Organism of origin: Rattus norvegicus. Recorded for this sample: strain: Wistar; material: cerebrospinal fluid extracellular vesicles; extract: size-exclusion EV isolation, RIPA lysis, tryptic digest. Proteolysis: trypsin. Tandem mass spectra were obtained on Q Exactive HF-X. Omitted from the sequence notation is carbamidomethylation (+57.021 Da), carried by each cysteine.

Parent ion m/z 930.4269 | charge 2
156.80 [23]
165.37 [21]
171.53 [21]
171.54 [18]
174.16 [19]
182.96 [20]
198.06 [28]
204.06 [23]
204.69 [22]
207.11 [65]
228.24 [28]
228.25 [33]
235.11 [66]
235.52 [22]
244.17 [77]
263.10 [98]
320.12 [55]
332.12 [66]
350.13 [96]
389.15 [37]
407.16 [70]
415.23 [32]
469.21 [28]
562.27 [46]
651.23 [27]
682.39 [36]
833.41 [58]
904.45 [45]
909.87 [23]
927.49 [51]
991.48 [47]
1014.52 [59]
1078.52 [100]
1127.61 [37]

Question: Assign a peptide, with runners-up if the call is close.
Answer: FDSFGDLSSASAIM[+15.9949]GNPK - secure

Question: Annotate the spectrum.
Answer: [(244.17, "y2"), (415.23, "y4"), (562.27, "y5"), (833.41, "y8"), (904.45, "y9"), (991.48, "y10"), (1078.52, "y11"), (263.10, "b2"), (350.13, "b3"), (682.39, "y7-64"), (927.49, "y10-64"), (1014.52, "y11-64"), (1127.61, "y12-64"), (332.12, "b3-18"), (651.23, "b6-18"), (235.11, "a2"), (320.12, "int. FGD"), (407.16, "int. DSFG")]